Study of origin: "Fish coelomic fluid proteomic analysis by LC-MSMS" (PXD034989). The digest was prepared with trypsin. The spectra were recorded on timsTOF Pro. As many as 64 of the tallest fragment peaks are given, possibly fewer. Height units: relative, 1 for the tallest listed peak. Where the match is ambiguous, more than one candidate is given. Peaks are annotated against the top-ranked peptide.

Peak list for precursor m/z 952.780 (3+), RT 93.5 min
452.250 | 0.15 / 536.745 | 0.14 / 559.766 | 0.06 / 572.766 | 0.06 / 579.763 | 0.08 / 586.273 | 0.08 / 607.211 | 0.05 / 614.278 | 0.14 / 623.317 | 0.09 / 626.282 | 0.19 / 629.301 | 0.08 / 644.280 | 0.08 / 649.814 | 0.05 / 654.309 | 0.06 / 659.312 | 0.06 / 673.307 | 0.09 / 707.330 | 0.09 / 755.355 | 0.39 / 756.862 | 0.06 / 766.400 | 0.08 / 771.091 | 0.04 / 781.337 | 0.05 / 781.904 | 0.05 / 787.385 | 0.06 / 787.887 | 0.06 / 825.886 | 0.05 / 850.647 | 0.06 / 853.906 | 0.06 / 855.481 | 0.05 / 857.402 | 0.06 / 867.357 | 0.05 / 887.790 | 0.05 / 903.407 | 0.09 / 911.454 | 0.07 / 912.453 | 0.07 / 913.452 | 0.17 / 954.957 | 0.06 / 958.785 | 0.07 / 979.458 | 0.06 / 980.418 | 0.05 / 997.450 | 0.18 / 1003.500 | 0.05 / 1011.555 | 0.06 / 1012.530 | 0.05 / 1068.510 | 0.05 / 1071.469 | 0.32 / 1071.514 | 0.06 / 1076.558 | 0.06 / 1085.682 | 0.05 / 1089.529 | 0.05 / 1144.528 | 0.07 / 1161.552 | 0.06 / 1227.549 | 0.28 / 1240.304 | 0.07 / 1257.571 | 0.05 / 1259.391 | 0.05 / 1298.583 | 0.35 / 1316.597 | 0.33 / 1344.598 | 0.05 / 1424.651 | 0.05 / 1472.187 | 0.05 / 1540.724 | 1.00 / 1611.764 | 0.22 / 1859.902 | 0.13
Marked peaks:
m/z 654.309: y(6)
m/z 755.355: y(7)
m/z 911.454: y(9)
m/z 1071.469: y(10)
m/z 1257.571: y(12)
m/z 629.301: y(12)++
m/z 1344.598: y(13)
m/z 1540.724: y(15)
m/z 1611.764: y(16)
m/z 1859.902: y(18)
m/z 626.282: b(6)
m/z 997.450: b(9)
m/z 1144.528: b(10)
m/z 1316.597: b(12)
m/z 980.418: b(9)-NH3
m/z 1227.549: b(11)-H2O
m/z 1298.583: b(12)-H2O
m/z 912.453: y(9) M+1
Ranking:
  GPDQDIEEIFTAPVSSVC[Carbamidomethyl]GVTFDTSGK - good, 90%
PTMs: carbamidomethylation on C18
Calculated monoisotopic mass: 2855.3171 Da
Share of listed intensity explained: 55%
Cleavages seen: 11 of 26
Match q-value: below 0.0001
Protein: Metalloproteinase inhibitor 2 (TIMP2, B9EQA7)
Protein positions: 80-106
Order taken from the database: G1-I6, E7-I9, P13-V14, S16-V17, G19-V20, F22-K27